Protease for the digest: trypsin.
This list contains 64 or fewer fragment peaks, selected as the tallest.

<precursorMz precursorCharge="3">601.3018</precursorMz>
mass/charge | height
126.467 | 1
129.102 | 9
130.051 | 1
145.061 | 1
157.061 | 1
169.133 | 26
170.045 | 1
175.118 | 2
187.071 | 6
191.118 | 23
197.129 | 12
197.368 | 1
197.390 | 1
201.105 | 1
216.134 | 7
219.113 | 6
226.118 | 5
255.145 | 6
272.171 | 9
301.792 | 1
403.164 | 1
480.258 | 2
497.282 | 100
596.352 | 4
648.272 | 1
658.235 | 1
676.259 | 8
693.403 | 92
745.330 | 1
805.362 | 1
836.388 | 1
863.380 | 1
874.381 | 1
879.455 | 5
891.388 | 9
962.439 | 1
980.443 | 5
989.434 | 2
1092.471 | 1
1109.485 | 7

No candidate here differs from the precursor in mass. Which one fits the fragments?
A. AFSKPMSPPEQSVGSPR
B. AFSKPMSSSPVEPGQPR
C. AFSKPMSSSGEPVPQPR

C. Matched b and y ions stand at 3 for A, 5 for B and 10 for C.

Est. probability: 99%
Ions assigned:
int(SG) 145.061
int(PV-CO) 169.133
y1 175.118
int(GE) 187.071
a2 191.118
int(PV) 197.129
b2-H2O 201.105
int(SK) 216.134
b2 219.113
int(PQ) 226.118
y2-NH3 255.145
y2 272.171
int(PMSS) 403.164
y4-NH3 480.258
y4 497.282
y5 596.352
y6 693.403
b8 836.388
y8 879.455
b10-H2O 962.439
b10 980.443
b11-NH3 1092.471
b11 1109.485